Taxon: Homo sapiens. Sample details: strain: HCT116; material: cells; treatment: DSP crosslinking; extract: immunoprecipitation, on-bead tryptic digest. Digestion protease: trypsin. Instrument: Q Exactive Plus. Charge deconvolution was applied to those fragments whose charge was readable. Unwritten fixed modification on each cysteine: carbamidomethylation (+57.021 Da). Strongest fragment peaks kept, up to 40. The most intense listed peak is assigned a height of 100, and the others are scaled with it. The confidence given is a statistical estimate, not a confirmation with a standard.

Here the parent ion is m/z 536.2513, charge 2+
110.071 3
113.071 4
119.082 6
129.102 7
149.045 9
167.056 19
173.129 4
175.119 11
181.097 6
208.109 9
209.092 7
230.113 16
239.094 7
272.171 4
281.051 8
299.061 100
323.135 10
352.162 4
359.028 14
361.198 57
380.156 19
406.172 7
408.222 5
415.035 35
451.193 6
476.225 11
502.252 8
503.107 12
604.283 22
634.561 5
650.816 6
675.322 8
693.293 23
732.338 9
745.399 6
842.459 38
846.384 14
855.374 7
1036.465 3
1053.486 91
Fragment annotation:
y2: 361.198
b7-18: 693.293
y4: 604.283
b4-17: 380.156
y7: 846.384
y1: 175.119
y3: 476.225
b3-17: 323.135
y6: 732.338
b2-18: 208.109
y5: 675.322
b2-17: 209.092
b5-17: 451.193
Shortlist: {"QPNGAQDWR": 0.99}
Modifications: none; Chemical formula: C45H66N16O15; Error: -1.2 ppm; Bonds covered: 7 of 8; From protein: Proline and serine-rich protein 2 (PROSER2, Q86WR7); Protein positions: 388-396; Organism: Homo sapiens; Measured neutral mass: 1070.488 Da; Order taken from the database: Q1-P2